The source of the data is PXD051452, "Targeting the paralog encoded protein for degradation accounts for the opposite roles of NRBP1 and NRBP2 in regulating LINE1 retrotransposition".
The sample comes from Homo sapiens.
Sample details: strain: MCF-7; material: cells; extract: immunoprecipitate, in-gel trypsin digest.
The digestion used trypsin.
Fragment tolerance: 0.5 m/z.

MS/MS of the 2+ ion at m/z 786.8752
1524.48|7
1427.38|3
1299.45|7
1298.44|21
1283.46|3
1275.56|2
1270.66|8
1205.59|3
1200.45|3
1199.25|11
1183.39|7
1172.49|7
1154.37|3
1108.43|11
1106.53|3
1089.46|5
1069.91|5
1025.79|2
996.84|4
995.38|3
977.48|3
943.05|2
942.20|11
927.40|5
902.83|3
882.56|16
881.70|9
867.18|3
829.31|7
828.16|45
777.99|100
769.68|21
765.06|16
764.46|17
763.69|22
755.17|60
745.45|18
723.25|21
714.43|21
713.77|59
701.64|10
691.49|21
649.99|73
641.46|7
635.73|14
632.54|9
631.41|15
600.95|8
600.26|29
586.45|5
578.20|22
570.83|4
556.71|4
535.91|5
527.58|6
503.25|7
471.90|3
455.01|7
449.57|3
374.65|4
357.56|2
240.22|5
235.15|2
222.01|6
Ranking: {"RM[+31.9898]EELHNQEVQK": "85%"}
Formula: C63H105N21O24S
Mass error: -0.2 ppm
Backbone bonds with an ion: 8 of 11
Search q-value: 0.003
From protein: Non-POU domain-containing octamer-binding protein (NONO, Q15233)
Precursor neutral mass: 1571.736 Da
Labelled peaks: p-H2O(2+) (777.99), b_10(2+) (649.99), b_11(2+) (713.77), b_6 (828.16), b_9(2+) (600.26), b_4 (578.20), b_5 (691.49), b_10 (1298.44), y_6 (745.45), y_7 (882.56), y_5 (631.41), b_9 (1199.25), b_7 (942.20), a_10 (1270.66), y_4 (503.25), b_10 isotope (1299.45), b_6 isotope (829.31), y_8 (995.38), y_9-H2O (1106.53), y_8-H2O (977.48), b_9 isotope (1200.45), b_7 isotope (943.05)